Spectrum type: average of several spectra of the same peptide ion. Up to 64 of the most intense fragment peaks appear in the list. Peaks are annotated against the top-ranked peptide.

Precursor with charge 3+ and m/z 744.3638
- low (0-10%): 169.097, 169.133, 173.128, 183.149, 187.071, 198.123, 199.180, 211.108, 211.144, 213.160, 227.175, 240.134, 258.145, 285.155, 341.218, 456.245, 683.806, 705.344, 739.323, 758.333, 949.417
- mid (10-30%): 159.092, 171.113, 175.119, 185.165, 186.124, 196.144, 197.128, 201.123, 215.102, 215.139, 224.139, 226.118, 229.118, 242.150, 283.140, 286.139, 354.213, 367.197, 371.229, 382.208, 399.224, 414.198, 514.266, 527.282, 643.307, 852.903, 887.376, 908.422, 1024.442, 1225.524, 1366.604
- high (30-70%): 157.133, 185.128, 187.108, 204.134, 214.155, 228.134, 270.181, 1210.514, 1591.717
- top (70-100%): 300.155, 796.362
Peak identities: 204.134 [y2 +GK], 367.197 [y3 +Y], 514.266 [y4 +F], 643.307 [y5 +E], 758.333 [y6 +D], 887.376 [y7 +E], 1024.442 [y8 +H], 1210.514 [y9 +W], 1366.604 [y11 +GV], 683.806 [y11^2+], 1591.717 [y13 +PQ], 796.362 [y13^2+], 852.903 [y14^2+ +L], 185.128 [b2 +IA], 300.155 [b3 +D], 399.224 [b4 +V], 527.282 [b5 +Q], 186.124 [y2-H2O], 187.108 [y2-NH3], 739.323 [y12-NH3^2+], 908.422 [y15-NH3^2+], 157.133 [a2], 371.229 [a4], 183.149 [int(LP-CO)], 187.071 [int(AD)], 198.123 [int(PQ-CO)], 211.144 [int(LP)], 214.155 [int(QL-CO)], 215.102 [int(DV)], 226.118 [int(PQ)], 228.134 [int(VQ)], 242.150 [int(QL)], 283.140 [int(PQG)], 285.155 [int(QGV)], 286.139 [int(ADV)], 341.218 [int(VQL)], 382.208 [int(PQGV)], 414.198 [int(ADVQ)], 456.245 [int(DVQL)], 705.344 [int(PQGVWH)], 159.092 [imm W]
Proposed sequence: IADVQLPQGVWHEDEFYGK
Confidence: near certain
Elemental formula: C103H147N25O31
Calculated monoisotopic mass: 2230.0695 Da
Matched intensity: 80%
Taxon: Escherichia coli
Order not fixed by the main ion series: I1-A2, P7-Q8, G9-V10, G18-K19

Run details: The sample was taken from Escherichia coli. The fragments were produced by HCD.